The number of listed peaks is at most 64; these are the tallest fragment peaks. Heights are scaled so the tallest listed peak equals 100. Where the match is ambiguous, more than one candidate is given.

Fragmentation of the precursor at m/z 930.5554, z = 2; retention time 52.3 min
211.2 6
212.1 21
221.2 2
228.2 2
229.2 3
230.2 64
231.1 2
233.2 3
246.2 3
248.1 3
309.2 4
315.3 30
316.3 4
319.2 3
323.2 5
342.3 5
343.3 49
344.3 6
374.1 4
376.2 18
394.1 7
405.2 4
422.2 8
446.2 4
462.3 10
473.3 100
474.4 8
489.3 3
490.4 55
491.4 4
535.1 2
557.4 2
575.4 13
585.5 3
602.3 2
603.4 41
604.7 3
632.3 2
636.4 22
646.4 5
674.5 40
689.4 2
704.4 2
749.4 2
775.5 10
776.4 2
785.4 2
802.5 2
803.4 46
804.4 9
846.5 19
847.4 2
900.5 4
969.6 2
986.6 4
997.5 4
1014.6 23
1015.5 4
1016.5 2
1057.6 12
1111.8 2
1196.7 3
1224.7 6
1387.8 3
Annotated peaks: [(315.3, "a1"), (343.3, "b1"), (376.2, "y1"), (462.3, "a2"), (473.3, "y2"), (474.4, "y2 isotope"), (490.4, "b2"), (491.4, "b2 isotope"), (575.4, "a3"), (585.5, "b3-H2O"), (603.4, "b3"), (636.4, "y3"), (646.4, "a4"), (674.5, "b4"), (749.4, "y4"), (775.5, "a5"), (785.4, "b5-H2O"), (803.4, "b5"), (804.4, "b5 isotope"), (846.5, "y5"), (847.4, "y5 isotope"), (900.5, "b6"), (986.6, "a7"), (997.5, "b7-NH3"), (1014.6, "b7"), (1015.5, "b7 isotope"), (1057.6, "y7"), (1196.7, "a9"), (1224.7, "b9"), (1387.8, "b10")]
Putative peptide: [+229.1629]-IFIAEPNPLYPK[+229.1629] (0.99)
Modifications: a TMT 6/10/11-plex tag on the N-terminus and a TMT 6/10/11-plex tag on K12 | Chemical formula: C85[13C]8H144N16[15N]2O21 | Error: -0.0 ppm | Share of listed intensity explained: 74% | Backbone bonds with an ion: 11 of 11 | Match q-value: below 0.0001 | Protein match: Transmembrane protease serine 4 (Tmprss4, Q8VCA5) | Stretches of unproven order: none

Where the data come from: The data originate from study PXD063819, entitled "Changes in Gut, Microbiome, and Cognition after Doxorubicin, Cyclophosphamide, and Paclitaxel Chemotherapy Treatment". Origin (species): Mus musculus. Digestion: trypsin. Acquisition instrument: Orbitrap Eclipse. Fragments were measured at unit resolution, so match them within 0.5 m/z.